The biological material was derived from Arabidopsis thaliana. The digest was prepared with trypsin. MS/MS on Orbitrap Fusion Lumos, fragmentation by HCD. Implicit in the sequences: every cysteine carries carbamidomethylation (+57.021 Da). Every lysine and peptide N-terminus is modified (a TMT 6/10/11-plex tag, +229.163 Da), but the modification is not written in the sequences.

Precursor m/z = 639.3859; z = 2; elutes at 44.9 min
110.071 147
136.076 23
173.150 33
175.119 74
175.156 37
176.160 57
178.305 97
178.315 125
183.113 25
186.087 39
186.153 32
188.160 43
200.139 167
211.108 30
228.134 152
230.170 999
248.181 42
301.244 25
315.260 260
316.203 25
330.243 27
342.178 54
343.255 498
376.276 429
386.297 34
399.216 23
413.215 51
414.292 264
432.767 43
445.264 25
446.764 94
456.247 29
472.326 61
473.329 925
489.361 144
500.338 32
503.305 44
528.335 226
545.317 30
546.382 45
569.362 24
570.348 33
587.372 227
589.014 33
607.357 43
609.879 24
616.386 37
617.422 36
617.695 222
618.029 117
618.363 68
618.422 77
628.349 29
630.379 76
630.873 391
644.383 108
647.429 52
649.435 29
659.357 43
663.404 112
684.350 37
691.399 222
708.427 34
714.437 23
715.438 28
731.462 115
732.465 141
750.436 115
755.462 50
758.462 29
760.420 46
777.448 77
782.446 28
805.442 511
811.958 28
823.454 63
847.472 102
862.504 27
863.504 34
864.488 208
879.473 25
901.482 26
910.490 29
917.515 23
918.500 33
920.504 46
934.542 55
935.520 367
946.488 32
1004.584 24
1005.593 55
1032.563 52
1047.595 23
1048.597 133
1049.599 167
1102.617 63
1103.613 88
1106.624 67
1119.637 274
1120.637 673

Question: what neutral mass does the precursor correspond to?
Computed: 1276.757 Da. Method: (m/z − 1.00728) × 2.

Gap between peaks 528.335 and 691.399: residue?
Gap of 163.064 observed, consistent with residue mass 163.063 for tyrosine (Y).

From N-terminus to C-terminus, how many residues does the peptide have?
7 residues in total.

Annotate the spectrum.
376.276 = y1, 473.329 = y2, 587.372 = y3, 750.436 = y4, 935.520 = y6, 343.255 = b1, 414.292 = b2, 528.335 = b3, 691.399 = b4, 805.442 = b5, 569.362 = y3-H2O, 570.348 = y3-NH3, 315.260 = a1, 386.297 = a2, 500.338 = a3, 663.404 = a4, 777.448 = a5, 630.379 = precursor-H2O^2, 630.873 = precursor-NH3^2, 186.087 = int(AN), 136.076 = Y immonium, 230.170 = tag ion

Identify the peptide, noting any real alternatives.
- LANYNPK (prob. 0.99)

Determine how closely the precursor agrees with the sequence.
The calculated m/z comes out at 639.3845, for an error of +2.1 ppm.

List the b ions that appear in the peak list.
b1, b2, b3, b4 and b5.

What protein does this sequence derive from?
Beta-galactosidase 1 (BGAL1, Q9SCW1), residues 383 to 389 (shared; other genes: 4).

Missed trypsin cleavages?
Count: 0.